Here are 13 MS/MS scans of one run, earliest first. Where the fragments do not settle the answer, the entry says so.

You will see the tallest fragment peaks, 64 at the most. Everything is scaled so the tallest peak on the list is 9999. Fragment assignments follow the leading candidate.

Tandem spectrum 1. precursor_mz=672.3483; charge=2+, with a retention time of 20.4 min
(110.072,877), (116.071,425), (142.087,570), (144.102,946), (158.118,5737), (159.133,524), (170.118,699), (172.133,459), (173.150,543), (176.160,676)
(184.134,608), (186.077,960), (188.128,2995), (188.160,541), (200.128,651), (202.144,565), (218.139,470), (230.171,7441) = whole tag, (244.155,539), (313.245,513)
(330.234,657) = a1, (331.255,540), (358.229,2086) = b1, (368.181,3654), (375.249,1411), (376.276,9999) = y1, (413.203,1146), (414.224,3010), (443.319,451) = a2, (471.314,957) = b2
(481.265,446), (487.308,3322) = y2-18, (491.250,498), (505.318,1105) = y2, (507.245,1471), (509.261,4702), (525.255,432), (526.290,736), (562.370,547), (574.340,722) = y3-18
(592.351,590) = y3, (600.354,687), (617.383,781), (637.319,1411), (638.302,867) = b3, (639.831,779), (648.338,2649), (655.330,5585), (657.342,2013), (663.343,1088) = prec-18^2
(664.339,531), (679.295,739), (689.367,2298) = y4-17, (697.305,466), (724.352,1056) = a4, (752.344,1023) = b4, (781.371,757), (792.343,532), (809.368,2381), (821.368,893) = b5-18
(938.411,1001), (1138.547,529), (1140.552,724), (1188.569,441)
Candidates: {"(tmt)-QLENSEK(tmt), carrying a calcium ion in place of two protons (+37.947 Da) at an undetermined site": "probable"}
Protein: Titin (Ttn, A2ASS6); Species: Mus musculus

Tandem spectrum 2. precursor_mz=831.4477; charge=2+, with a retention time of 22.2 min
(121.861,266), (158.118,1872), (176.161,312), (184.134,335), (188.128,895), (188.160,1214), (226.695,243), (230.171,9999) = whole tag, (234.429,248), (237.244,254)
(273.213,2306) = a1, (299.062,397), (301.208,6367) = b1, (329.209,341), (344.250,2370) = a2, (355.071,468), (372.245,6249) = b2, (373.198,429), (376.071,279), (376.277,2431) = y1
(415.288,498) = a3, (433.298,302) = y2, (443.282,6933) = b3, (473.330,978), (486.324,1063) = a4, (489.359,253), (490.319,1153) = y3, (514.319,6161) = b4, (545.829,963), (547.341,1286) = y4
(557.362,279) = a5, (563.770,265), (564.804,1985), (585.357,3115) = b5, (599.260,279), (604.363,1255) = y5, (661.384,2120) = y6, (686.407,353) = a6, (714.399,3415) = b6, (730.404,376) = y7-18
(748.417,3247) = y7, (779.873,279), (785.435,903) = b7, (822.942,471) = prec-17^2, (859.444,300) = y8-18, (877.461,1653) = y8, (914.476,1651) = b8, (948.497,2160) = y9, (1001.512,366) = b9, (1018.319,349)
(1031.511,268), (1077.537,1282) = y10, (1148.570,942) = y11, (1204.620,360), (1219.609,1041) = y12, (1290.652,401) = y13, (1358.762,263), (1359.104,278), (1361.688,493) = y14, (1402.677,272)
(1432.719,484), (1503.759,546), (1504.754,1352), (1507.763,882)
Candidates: {"(tmt)-AAAAAEAESGGGGGK(tmt)": "secure"}
Modifications: a TMT 6/10/11-plex tag on the N-terminus and a TMT 6/10/11-plex tag on K15; Elemental formula: C63[13C]8H118N18[15N]2O25; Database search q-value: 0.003; Protein: Myosin-1 (Myh1, Q5SX40); Species: Mus musculus; Order not shown by the fragments: none

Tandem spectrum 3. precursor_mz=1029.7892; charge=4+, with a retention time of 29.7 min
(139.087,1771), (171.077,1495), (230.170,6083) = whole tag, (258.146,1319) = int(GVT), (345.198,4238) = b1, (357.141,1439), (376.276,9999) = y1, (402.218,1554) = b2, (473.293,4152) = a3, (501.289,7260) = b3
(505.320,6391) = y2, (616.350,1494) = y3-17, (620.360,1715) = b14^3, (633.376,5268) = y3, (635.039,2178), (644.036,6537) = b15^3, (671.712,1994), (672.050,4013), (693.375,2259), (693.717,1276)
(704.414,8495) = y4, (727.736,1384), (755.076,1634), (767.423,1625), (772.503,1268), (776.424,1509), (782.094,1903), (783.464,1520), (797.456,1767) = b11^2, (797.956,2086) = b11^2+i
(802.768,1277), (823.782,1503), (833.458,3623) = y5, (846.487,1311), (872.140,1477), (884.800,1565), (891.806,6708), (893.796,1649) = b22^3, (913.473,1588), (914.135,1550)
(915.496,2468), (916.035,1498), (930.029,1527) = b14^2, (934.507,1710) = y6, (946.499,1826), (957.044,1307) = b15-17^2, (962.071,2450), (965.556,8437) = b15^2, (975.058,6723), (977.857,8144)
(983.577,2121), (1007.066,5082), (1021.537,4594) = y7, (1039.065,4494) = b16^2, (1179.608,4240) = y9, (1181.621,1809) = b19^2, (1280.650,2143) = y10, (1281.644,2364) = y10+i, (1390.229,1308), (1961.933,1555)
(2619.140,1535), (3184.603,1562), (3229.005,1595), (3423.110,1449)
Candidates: {"(tmt)-DGVPGQERPK(tmt)APPAAM(ox)PSTSTEGVTGTSTEAQEK(tmt) as its M+1 isotope": "secure"}
Modifications: a TMT 6/10/11-plex tag on the N-terminus, a TMT 6/10/11-plex tag on K10, oxidation on M16 and a TMT 6/10/11-plex tag on K34; Elemental formula: C165[13C]12H291N44[15N]3O62S; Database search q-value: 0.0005; Protein: Microtubule-associated protein (Map4, A0A0G2JFH2); Species: Mus musculus; Order not shown by the fragments: P4-A11, P12-A14, P17-T19, S20-E22, G23-V24, G26-T27

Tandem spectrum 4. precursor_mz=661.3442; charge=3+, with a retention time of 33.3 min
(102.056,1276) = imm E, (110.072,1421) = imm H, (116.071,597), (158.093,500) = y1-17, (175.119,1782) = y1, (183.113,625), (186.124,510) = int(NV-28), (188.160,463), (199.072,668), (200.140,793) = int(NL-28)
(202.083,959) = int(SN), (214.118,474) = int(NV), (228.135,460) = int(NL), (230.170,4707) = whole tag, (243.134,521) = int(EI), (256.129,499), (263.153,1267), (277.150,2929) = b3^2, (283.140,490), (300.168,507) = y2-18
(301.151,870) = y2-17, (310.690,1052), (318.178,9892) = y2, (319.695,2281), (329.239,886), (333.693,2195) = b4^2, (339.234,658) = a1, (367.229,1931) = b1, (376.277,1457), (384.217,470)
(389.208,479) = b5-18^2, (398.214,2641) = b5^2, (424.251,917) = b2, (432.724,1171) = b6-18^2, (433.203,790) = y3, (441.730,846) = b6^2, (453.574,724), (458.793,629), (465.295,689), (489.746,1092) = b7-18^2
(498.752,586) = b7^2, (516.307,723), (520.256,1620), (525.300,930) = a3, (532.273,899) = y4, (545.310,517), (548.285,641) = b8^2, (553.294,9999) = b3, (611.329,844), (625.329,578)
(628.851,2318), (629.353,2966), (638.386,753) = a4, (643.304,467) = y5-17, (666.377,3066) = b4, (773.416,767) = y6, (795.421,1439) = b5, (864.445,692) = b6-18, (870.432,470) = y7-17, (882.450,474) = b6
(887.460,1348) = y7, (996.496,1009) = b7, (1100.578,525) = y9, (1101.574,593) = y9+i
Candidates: {"(tmt)-HGEIESNVNLQVDE(me)R": "probable"}
Modifications: a TMT 6/10/11-plex tag on the N-terminus and methylation on E14; Elemental formula: C80[13C]4H137N24[15N]O30; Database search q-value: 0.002; Protein: Titin (Ttn, A2ASS6); Species: Mus musculus; Order not shown by the fragments: L10-Q11

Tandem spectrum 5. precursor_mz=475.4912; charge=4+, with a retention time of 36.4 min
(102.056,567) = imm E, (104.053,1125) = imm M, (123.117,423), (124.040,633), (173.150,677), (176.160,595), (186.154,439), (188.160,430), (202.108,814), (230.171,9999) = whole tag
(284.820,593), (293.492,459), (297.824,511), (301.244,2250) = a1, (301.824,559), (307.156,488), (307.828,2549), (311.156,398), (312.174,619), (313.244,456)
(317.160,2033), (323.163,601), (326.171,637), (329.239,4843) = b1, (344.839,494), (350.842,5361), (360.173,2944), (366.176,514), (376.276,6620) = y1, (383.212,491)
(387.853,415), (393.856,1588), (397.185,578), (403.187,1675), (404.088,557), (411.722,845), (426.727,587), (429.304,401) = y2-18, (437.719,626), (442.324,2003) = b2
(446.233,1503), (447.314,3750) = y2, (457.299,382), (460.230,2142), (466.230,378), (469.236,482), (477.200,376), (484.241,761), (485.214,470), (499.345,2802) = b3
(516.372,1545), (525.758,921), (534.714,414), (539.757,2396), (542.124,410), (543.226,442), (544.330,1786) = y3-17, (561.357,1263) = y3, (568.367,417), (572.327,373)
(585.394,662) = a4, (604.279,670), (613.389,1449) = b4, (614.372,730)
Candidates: {"(tmt)-VLGNPSNEEMNAK(tmt) with a potassium ion in place of a proton (+37.956 Da); the site is not settled": "probable"}
Protein: Myosin light chain 1/3, skeletal muscle isoform (Myl1, P05977); Species: Mus musculus

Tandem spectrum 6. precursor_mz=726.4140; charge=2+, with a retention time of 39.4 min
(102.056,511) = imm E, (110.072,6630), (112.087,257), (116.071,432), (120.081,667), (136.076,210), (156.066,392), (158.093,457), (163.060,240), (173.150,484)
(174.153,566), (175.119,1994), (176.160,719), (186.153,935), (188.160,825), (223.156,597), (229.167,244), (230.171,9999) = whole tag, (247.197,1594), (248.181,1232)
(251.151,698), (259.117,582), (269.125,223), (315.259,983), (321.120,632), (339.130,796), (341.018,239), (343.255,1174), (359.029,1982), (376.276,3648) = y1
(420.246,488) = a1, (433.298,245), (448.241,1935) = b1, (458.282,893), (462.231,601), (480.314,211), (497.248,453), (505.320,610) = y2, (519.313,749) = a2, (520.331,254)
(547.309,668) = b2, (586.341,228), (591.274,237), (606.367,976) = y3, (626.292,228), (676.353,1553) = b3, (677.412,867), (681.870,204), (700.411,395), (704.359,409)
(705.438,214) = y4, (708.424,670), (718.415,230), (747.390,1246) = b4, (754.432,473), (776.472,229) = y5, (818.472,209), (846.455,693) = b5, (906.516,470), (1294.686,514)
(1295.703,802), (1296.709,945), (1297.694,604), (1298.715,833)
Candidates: {"(tmt)-W(diox)VEAVTEK(tmt)": "probable"}
Modifications: a TMT 6/10/11-plex tag on the N-terminus, dioxidation on W1 and a TMT 6/10/11-plex tag on K8; Elemental formula: C60[13C]8H108N12[15N]2O20; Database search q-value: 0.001; Protein: LIM domain only 7 (Lmo7, A0AAQ4VMW3); Species: Mus musculus; Order not shown by the fragments: none

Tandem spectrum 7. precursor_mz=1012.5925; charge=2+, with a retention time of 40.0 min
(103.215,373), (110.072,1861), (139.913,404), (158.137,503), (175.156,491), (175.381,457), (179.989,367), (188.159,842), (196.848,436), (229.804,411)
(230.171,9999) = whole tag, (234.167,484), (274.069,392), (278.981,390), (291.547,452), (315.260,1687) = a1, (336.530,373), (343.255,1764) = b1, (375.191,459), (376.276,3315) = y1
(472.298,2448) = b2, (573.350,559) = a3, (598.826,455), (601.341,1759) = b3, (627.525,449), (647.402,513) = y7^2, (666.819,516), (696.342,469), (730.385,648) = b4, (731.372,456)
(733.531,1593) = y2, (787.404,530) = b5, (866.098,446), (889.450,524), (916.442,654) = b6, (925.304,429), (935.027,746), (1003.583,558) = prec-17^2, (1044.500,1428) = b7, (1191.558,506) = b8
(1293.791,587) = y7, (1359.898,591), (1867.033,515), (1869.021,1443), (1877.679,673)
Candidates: {"(tmt)-LEEEGEQFVK(tmt)K(tmt) as its M+1 isotope": "secure"}
Modifications: a TMT 6/10/11-plex tag on the N-terminus, a TMT 6/10/11-plex tag on K10 and a TMT 6/10/11-plex tag on K11; Elemental formula: C83[13C]12H154N17[15N]3O27; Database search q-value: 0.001; Protein: Sterol carrier protein 2 (Scp2, P32020); Species: Mus musculus; Order not shown by the fragments: none

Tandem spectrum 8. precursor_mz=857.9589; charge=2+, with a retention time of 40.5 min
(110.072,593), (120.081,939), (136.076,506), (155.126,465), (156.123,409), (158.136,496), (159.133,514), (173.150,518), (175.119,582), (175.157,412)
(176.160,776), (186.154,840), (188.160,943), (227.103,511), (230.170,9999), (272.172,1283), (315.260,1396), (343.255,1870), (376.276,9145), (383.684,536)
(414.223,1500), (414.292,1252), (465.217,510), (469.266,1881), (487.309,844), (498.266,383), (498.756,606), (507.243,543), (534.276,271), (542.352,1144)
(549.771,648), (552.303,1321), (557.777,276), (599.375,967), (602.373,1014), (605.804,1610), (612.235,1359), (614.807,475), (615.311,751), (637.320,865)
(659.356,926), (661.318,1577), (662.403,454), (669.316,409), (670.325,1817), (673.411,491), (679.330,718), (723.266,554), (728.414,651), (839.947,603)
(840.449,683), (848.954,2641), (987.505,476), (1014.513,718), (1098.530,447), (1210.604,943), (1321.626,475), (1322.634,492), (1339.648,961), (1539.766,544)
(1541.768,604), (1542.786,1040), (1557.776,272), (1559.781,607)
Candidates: no peptide assigned

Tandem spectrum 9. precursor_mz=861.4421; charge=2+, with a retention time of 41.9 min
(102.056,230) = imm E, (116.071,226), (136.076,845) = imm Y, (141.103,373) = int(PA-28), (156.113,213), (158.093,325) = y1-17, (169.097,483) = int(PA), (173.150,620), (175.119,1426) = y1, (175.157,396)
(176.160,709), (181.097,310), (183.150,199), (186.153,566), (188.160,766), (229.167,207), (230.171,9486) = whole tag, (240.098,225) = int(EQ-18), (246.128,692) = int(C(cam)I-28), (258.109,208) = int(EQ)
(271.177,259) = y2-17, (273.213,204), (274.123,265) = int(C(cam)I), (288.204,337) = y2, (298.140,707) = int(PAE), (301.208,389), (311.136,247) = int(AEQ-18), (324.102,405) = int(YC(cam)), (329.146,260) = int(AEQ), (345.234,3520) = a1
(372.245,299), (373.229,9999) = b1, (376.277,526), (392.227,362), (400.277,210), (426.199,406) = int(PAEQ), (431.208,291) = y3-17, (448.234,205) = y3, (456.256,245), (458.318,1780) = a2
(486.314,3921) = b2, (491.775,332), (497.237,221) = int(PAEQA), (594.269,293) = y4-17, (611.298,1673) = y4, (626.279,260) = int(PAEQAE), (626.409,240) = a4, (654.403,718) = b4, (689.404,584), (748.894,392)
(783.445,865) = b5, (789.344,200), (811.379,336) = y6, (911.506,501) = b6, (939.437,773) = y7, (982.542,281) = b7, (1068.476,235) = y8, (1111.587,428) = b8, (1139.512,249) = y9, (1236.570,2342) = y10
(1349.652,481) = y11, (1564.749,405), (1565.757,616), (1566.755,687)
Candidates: {"(tmt)-E(me)LPAEQAEYC(cam)IR": "probable"}
Modifications: a TMT 6/10/11-plex tag on the N-terminus, methylation on E1 and carbamidomethylation on C10; Elemental formula: C72[13C]4H121N18[15N]O24S; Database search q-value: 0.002; Protein: Alpha-actinin-3 (Actn3, O88990); Species: Mus musculus; Order not shown by the fragments: none

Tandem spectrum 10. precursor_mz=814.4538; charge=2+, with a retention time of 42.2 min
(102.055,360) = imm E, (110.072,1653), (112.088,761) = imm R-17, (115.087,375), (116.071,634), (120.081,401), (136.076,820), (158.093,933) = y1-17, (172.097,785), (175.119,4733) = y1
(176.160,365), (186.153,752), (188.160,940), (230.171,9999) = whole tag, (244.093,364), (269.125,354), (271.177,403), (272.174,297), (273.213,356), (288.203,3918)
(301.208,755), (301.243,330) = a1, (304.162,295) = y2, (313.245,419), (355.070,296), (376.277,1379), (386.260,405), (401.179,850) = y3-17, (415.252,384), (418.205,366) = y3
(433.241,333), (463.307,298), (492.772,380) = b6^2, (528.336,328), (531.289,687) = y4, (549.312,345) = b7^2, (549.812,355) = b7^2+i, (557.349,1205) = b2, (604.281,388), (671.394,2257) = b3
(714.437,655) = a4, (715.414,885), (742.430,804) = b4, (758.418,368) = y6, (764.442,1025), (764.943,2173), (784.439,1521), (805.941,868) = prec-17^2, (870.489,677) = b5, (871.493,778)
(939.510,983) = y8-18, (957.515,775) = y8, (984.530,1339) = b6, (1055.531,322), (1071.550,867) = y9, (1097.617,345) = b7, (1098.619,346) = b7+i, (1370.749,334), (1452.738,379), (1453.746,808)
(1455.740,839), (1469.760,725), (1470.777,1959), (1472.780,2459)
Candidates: {"(tmt)-VK(succ)NAQNLLNER": "probable"}
Modifications: a TMT 6/10/11-plex tag on the N-terminus and succinylation on K2; Elemental formula: C66[13C]4H119N20[15N]O23; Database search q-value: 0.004; Protein: Nebulin (Neb, A0A571BF58); Species: Mus musculus; Order not shown by the fragments: V1-K2

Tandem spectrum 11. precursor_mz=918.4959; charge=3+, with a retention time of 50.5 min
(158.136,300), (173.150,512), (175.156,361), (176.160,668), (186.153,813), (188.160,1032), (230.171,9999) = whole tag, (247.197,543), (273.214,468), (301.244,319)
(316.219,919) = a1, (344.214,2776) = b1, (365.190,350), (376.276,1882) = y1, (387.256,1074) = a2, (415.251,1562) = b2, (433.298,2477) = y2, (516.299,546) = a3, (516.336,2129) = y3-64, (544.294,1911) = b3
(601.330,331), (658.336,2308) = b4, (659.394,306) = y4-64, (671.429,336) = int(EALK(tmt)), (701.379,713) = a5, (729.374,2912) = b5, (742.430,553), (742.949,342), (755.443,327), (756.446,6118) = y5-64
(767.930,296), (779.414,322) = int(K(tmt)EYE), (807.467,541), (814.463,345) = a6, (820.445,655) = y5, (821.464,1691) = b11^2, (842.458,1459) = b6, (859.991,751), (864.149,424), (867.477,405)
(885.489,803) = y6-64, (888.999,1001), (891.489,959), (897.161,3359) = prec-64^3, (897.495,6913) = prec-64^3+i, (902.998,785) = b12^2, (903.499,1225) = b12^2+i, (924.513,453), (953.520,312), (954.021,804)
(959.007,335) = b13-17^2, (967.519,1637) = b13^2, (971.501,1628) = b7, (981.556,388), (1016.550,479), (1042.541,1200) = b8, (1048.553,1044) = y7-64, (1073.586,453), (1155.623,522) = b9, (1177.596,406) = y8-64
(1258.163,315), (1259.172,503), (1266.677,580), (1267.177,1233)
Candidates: {"(tmt)-NAENAIEALK(tmt)EYEPE(me)M(ox)GK(tmt)": "favoured", "(tmt)-NAENAIEALK(tmt)EYEP(ox)E(me)MGK(tmt)": "outside chance"}
These differ only in where the modification sits.

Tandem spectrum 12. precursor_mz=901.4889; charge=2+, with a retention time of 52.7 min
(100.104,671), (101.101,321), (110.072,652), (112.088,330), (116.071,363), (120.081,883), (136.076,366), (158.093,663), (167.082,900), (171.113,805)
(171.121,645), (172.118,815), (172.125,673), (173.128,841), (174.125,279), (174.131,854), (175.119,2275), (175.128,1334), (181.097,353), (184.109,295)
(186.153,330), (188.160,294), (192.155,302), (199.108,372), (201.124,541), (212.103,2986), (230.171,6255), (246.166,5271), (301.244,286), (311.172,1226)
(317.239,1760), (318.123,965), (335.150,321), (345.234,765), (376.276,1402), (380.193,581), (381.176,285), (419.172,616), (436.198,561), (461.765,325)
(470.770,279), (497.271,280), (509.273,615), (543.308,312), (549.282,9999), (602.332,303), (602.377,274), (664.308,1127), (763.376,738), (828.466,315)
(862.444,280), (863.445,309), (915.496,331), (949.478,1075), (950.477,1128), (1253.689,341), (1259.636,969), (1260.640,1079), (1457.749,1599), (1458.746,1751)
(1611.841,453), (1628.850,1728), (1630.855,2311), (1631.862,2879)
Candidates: no peptide assigned

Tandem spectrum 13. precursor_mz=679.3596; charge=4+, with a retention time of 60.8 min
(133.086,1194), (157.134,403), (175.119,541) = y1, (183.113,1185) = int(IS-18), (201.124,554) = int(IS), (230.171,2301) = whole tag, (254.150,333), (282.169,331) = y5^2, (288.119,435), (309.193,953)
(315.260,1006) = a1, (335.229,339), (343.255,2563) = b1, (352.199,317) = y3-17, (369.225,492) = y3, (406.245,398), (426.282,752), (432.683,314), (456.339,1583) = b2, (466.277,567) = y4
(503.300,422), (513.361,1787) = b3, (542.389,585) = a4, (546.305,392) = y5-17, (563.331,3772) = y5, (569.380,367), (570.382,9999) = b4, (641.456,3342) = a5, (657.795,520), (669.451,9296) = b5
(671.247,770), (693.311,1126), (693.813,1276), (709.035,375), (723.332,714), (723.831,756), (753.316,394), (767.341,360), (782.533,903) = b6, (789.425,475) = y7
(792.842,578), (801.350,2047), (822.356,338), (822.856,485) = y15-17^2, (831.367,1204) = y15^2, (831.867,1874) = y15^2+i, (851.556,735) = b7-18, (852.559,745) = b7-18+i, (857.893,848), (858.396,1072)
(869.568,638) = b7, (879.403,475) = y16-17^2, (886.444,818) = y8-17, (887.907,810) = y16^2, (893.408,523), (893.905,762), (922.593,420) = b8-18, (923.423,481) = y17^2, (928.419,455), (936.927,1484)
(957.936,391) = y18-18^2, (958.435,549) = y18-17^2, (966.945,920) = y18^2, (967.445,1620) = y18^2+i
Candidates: {"(tmt)-ILGGVISAISEAAAQYNPEPPPPR plus a potassium ion in place of a proton (+37.956 Da), site not determined": "probable"}
Protein: Calpain small subunit 1 (Capns1, O88456); Species: Mus musculus

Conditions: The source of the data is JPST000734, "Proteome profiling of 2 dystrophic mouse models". The sample is from Mus musculus. Conditions of this sample: strain: C57BL/6 background; material: tibialis anterior muscle; health: mixed: healthy and Duchenne muscular dystrophy models; time: 80 weeks of age; multiplexed genotypes: wild type, mdx, mdx52 (3 mice each); fraction: IEF fraction 54. Digest: trypsin. Instrument: Q Exactive (fragmentation by HCD).